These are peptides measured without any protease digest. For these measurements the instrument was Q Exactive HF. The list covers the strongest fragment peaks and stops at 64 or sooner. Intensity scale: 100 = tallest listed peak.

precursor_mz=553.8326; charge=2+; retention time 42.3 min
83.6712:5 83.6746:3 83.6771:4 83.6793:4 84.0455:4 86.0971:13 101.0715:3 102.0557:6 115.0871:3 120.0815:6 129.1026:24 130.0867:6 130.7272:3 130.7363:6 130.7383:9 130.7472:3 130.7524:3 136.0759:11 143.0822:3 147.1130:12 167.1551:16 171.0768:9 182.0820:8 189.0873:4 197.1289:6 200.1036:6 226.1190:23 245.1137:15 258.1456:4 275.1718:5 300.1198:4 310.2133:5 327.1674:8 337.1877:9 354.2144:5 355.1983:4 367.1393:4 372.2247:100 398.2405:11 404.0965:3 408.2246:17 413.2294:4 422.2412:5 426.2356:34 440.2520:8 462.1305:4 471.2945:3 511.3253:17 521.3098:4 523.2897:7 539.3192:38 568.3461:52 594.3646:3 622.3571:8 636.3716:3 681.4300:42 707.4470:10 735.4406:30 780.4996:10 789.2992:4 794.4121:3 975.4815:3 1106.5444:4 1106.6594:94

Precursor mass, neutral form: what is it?
With 1.00728 as the proton mass, (m/z − 1.00728) × 2 = 1105.651 Da.

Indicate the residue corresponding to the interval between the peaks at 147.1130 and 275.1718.
Peak-to-peak difference 128.0588; matches glutamine (Q), residue mass 128.0586.

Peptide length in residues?
The peptide has 10 residues.

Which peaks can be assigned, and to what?
y1 +K (147.11), y2 +Q (275.17), y3 +P (372.22), y4 +V (471.29), y5 +P (568.35), y6 +L (681.43), y7 +V (780.50), b3 +[Gln->pyro-Glu]-QSK (327.17), b4 +V (426.24), b5 +L (539.32), b6 +P (636.37), b7 +V (735.44), y1-18 (129.10), y1-17 (130.09), y2-17 (258.15), y3-18 (354.21), y3-17 (355.20), b4-18 (408.22), b5-18 (521.31), a1 (84.05), a2 (171.08), a4 (398.24), a5 (511.33), a7 (707.45), prec (1106.66), int(PV) (197.13), int(PQ) (226.12), int(VLP) (310.21), int(PVPQ) (422.24), immonium L/I (86.10), immonium Q (101.07)

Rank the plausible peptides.
[Gln->pyro-Glu]-QSKVLPVPQK [near certain, 99%]

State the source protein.
Beta-casein (CSN2, P02666, Bos taurus), residues 182 to 191.

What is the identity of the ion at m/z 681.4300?
Ion: y6. m/z: 681.4300. Corresponds to the last 6 residues (LPVPQK), charge 1+.

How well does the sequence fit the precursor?
The calculated value is m/z 553.8320, and the resulting error is +1.0 ppm.